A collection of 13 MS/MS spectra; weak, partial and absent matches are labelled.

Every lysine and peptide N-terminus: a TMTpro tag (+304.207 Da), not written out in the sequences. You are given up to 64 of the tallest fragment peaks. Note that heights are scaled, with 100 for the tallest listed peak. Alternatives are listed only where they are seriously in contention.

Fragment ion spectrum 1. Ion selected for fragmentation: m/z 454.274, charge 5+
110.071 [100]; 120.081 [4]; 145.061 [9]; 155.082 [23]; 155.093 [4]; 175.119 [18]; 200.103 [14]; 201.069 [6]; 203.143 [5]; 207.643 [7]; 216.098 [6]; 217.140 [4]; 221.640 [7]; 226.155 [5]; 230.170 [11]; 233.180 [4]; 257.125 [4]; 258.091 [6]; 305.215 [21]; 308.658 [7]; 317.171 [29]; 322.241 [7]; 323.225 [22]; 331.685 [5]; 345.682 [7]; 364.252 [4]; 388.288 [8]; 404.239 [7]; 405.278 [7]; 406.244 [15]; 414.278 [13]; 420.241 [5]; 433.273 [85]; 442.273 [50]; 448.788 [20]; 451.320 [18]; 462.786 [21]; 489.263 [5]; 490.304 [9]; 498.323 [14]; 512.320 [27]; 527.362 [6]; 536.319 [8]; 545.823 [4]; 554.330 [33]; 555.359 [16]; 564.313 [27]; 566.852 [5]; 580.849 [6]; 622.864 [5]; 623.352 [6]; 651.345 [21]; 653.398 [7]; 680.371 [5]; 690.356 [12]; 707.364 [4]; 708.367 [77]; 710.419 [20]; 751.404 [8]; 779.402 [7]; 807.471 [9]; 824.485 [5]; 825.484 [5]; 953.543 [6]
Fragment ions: none
Best match: unassigned

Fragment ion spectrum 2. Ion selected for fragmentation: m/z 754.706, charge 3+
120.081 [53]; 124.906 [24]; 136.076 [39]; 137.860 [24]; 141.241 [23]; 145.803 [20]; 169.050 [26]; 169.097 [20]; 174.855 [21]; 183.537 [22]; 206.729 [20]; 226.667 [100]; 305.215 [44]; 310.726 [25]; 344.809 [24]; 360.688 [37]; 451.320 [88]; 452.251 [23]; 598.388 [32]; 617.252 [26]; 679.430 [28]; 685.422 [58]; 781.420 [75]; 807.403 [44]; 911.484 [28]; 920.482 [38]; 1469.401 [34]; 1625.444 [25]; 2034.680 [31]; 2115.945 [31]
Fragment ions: none
Best match: no confident match

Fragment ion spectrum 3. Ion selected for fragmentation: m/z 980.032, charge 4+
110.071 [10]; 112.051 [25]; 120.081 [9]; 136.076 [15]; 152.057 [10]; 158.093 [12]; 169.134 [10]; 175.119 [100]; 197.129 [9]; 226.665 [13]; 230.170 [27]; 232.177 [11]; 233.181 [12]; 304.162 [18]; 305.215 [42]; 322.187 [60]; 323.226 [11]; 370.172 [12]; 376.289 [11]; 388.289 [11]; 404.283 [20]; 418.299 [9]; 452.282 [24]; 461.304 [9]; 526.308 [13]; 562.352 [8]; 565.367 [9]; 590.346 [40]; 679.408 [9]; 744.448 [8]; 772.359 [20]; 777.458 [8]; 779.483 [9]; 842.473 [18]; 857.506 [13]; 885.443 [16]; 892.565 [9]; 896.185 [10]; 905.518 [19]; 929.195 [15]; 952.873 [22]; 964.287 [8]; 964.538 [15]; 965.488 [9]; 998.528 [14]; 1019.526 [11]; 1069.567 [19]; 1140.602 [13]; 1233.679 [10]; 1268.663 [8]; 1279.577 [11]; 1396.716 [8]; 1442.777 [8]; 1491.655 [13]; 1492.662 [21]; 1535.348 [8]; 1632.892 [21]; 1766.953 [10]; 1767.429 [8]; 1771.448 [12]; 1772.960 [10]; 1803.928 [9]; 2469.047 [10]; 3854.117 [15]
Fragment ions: none
Best match: no reliable match

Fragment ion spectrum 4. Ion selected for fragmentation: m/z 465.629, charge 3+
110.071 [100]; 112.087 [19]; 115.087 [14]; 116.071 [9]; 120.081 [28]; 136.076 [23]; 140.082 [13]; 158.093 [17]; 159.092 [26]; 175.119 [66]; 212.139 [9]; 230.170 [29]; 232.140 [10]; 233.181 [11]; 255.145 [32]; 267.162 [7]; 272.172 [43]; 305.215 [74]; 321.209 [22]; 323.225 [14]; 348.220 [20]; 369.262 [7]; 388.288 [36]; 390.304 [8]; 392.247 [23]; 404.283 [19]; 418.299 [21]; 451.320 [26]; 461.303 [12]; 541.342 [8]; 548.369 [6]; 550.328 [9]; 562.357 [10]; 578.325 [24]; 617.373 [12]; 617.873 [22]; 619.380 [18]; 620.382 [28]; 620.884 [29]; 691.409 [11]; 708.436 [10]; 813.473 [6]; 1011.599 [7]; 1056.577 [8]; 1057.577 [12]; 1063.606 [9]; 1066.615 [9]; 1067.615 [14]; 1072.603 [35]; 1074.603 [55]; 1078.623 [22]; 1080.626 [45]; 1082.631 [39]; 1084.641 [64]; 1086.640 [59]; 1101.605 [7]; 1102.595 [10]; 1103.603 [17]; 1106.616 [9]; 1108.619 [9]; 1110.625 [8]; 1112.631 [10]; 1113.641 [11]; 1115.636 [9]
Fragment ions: 112.087 -> immonium R-NH3, 158.093 -> y1-NH3, 175.119 -> y1, 255.145 -> y2-NH3, 272.172 -> y2, 305.215 -> intact tag, 392.247 -> b1, 562.357 -> b3
Best match: SLGEKPR (0.30) / LGSKEPR (0.10)

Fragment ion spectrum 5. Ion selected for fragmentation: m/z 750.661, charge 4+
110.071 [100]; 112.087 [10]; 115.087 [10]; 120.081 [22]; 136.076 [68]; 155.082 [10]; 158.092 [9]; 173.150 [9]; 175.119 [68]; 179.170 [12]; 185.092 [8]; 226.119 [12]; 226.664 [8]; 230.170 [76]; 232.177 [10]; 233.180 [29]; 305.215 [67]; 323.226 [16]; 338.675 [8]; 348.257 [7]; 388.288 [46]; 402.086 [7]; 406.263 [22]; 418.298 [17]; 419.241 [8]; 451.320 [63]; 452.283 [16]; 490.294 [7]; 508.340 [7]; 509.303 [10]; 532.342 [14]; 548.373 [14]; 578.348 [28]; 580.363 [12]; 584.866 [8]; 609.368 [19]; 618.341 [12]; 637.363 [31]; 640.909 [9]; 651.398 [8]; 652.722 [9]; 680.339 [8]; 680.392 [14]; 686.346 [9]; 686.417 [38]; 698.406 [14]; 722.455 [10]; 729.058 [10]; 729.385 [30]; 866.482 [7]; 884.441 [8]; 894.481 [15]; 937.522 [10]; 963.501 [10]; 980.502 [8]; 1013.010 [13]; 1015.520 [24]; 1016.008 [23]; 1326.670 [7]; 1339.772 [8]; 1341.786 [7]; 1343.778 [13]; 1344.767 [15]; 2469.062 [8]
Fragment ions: none
Best match: no reliable match

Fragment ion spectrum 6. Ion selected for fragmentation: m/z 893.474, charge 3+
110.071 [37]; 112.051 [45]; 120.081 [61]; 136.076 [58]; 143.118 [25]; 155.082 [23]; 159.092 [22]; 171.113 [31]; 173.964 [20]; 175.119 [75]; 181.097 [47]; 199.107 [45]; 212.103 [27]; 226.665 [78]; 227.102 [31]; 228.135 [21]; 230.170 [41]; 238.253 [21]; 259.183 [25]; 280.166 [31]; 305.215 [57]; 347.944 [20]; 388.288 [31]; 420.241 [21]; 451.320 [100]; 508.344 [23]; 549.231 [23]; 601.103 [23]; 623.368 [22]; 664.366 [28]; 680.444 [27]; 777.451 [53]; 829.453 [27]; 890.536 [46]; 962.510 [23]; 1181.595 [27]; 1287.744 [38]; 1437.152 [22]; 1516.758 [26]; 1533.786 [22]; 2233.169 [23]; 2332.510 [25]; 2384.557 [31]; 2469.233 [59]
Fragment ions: none
Best match: unidentified

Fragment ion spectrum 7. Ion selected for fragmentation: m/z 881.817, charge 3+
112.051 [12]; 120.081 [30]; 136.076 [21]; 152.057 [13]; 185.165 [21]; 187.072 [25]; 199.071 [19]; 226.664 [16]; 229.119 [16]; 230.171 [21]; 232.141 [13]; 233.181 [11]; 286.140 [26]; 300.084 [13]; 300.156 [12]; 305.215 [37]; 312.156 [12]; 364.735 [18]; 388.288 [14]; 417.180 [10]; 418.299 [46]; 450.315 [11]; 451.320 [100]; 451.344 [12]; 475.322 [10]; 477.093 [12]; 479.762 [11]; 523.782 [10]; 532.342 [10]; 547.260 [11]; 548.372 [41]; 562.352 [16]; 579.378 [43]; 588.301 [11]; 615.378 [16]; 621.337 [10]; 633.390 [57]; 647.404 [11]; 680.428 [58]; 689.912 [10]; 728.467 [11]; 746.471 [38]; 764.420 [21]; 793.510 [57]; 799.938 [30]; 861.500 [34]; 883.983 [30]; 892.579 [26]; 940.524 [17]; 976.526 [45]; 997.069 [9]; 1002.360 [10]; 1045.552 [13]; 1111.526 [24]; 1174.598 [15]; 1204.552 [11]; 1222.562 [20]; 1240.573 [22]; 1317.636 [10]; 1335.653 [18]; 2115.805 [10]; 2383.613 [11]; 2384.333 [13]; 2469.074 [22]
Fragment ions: 120.081 -> immonium F, 232.141 -> y2, 305.215 -> intact tag, 418.299 -> b1, 479.762 -> y9^2+, 532.342 -> b2, 728.467 -> b4, 1045.552 -> y10
Best match: LNVPSQSFPAPRSQQRVASGGR (0.80)

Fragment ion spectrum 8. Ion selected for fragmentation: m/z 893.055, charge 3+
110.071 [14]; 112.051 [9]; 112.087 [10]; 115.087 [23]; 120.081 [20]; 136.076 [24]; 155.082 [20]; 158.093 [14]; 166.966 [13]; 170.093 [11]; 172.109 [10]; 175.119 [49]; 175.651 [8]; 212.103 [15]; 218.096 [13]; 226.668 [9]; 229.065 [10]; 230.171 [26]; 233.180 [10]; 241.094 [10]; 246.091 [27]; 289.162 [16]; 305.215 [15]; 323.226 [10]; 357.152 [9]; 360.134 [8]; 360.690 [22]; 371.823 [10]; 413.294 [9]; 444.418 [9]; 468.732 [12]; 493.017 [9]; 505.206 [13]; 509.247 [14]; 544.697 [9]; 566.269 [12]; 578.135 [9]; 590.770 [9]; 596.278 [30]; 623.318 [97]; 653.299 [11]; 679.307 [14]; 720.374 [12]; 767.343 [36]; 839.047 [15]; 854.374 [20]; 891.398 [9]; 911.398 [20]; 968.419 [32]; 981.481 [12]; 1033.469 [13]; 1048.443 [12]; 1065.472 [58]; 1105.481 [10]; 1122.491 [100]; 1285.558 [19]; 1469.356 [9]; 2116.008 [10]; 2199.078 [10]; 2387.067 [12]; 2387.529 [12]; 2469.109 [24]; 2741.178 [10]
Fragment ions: none
Best match: unassigned

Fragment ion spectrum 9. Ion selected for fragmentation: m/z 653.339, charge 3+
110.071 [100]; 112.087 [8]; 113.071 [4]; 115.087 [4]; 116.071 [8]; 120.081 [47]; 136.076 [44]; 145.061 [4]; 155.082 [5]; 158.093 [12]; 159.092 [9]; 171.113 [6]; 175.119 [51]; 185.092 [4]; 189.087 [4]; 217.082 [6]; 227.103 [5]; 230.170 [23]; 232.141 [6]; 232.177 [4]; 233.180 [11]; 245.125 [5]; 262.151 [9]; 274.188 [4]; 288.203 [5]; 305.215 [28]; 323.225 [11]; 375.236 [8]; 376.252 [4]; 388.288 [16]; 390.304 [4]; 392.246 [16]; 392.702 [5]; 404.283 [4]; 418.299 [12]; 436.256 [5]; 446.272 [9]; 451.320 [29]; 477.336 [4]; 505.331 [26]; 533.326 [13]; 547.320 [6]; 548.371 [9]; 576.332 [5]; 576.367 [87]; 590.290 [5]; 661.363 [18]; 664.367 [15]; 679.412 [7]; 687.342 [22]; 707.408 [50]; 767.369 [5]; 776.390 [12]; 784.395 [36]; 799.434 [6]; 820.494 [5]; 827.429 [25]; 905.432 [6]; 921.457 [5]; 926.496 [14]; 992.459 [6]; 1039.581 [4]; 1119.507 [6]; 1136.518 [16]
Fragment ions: none
Best match: no peptide assigned

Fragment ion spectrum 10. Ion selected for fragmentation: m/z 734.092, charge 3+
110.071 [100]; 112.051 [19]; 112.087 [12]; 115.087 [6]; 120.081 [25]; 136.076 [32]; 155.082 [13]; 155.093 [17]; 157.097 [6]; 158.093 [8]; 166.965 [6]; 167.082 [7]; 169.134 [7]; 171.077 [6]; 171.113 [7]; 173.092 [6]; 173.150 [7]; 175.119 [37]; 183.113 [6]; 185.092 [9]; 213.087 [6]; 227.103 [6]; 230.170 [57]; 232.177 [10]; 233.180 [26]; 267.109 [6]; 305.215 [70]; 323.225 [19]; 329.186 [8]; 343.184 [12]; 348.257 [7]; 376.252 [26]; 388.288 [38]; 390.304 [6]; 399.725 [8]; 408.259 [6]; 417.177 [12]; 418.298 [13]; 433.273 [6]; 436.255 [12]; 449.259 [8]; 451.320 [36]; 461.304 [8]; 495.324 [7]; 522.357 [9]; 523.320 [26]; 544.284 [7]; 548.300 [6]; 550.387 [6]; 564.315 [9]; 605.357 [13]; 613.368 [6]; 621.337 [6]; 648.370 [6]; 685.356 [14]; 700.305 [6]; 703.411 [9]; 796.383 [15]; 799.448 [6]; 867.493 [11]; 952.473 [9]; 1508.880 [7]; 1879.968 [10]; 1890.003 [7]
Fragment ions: 112.087 -> immonium R-NH3, 158.093 -> y1-NH3, 175.119 -> y1, 305.215 -> intact tag, 348.257 -> a1, 376.252 -> b1, 433.273 -> b2, 605.357 -> b4
Best match: AGTATLAMSEKVRTR (0.75)

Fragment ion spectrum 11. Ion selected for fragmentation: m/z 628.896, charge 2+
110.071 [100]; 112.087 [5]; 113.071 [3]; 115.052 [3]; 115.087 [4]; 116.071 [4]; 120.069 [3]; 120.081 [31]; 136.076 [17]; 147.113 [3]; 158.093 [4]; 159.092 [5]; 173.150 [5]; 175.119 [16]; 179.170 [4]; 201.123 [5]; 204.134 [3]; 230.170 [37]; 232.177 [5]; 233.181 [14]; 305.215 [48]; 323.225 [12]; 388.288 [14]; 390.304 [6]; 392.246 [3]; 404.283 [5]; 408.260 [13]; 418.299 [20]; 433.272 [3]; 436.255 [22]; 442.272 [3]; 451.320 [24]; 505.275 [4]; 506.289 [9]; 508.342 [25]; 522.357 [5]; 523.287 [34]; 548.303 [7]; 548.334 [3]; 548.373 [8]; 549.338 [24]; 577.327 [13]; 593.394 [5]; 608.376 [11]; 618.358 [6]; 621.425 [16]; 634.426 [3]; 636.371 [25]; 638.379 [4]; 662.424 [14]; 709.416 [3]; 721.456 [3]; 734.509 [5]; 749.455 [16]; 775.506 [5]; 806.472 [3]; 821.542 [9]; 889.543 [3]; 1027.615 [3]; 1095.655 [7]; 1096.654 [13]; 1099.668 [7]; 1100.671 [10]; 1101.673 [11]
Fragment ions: none
Best match: no peptide assigned

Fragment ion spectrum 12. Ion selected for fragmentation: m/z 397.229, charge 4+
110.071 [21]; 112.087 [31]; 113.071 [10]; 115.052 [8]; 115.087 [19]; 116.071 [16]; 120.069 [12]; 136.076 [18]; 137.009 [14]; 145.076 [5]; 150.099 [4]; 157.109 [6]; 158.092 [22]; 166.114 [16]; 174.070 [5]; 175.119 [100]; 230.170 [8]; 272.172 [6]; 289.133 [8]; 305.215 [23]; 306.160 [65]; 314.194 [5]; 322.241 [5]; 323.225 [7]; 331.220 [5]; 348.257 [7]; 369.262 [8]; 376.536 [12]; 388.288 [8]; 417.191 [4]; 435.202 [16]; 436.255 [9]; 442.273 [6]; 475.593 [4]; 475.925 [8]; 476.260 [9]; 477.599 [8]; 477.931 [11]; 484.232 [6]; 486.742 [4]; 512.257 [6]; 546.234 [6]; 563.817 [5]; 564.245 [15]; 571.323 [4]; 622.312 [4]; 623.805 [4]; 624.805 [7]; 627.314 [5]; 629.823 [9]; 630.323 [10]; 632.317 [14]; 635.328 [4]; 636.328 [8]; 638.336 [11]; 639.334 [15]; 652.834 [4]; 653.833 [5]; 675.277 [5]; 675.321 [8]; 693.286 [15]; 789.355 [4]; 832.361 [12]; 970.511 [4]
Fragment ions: 112.087 -> immonium R-NH3, 157.109 -> y1-H2O, 158.092 -> y1-NH3, 175.119 -> y1, 289.133 -> y2-NH3, 305.215 -> intact tag, 306.160 -> y2, 369.262 -> b1^2+, 417.191 -> y3-H2O, 435.202 -> y3, 546.234 -> y4-H2O, 564.245 -> y4, 675.277 -> y5-H2O, 693.286 -> y5, 832.361 -> y6-NH3
Best match: KREEEMR (0.98)
Intensity explained: 45% | Bond coverage: 6 of 6

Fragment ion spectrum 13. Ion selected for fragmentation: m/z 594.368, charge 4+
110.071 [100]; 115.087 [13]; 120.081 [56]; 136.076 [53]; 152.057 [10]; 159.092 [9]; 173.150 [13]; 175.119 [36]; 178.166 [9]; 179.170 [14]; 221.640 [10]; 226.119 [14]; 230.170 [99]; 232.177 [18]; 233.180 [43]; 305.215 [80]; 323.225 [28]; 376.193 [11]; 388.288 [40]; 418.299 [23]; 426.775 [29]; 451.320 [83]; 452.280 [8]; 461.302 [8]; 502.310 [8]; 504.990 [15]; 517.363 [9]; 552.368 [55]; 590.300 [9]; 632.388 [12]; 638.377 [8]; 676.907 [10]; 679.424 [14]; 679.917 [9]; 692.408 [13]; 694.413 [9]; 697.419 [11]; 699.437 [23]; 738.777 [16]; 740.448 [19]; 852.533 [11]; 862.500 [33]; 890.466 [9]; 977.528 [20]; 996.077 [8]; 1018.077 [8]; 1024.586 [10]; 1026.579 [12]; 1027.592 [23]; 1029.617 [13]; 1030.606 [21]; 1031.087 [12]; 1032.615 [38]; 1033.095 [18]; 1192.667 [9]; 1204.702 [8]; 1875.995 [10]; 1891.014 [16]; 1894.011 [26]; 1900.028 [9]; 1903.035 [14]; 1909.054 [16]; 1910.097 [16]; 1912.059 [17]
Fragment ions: 120.081 -> immonium F, 136.076 -> immonium Y, 305.215 -> intact tag, 426.775 -> b2^2+, 451.320 -> y1, 504.990 -> b5^3+, 552.368 -> y2, 699.437 -> y3, 862.500 -> y4, 977.528 -> y5
Best match: KDLKDYFTK (0.95)
Intensity explained: 31% | Bond coverage: 6 of 8

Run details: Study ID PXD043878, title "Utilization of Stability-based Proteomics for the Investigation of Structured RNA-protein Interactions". The sample material stems from Homo sapiens. Sample conditions: strain: LNCaP; material: nuclear lysate. The digesting enzyme was trypsin. Spectra were recorded on Orbitrap Exploris 480 using HCD fragmentation.